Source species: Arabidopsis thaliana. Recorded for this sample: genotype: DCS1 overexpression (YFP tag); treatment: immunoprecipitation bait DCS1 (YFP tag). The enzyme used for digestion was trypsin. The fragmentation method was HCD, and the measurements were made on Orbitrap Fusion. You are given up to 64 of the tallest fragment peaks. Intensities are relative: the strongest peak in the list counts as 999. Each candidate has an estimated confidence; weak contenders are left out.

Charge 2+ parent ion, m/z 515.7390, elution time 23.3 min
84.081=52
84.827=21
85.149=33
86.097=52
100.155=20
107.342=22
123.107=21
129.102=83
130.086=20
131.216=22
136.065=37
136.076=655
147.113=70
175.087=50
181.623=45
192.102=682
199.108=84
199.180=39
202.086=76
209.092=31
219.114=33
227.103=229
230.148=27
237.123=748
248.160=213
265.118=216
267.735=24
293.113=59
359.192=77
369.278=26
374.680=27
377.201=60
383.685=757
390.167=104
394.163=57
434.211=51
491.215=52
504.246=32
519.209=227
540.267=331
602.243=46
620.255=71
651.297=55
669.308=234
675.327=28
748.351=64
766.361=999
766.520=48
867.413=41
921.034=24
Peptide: YTPEYETK
Certainty: near certain, 99%
Could also be: none found
Modifications: none; Elemental formula: C47H67N9O17; Theoretical neutral mass: 1029.4655 Da; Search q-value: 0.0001; Precursor neutral mass: 1029.463 Da; Residues the ladder does not order: none
Peaks accounted for:
84.081=52 imm. K-NH3
84.827=21 unknown
85.149=33 unknown
86.097=52 unknown
100.155=20 unknown
107.342=22 unknown
123.107=21 unknown
129.102=83 y1-H2O
130.086=20 y1-NH3
131.216=22 unknown
136.065=37 unknown
136.076=655 imm. Y
147.113=70 y1
175.087=50 unknown
181.623=45 unknown
192.102=682 unknown
199.108=84 int(TP)
199.180=39 unknown
202.086=76 unknown
209.092=31 int(PE-H2O)
219.114=33 unknown
227.103=229 int(PE)
230.148=27 y2-H2O
237.123=748 a2
248.160=213 y2
265.118=216 b2
267.735=24 unknown
293.113=59 int(EY)
359.192=77 y3-H2O
369.278=26 unknown
374.680=27 y6-H2O++
377.201=60 y3
383.685=757 y6++
390.167=104 int(PEY)
394.163=57 int(YET)
434.211=51 y7++
491.215=52 b4
504.246=32 unknown
519.209=227 int(PEYE)
540.267=331 y4
602.243=46 unknown
620.255=71 int(PEYET)
651.297=55 y5-H2O
669.308=234 y5
675.327=28 unknown
748.351=64 y6-H2O
766.361=999 y6
766.520=48 unknown
867.413=41 y7
921.034=24 unknown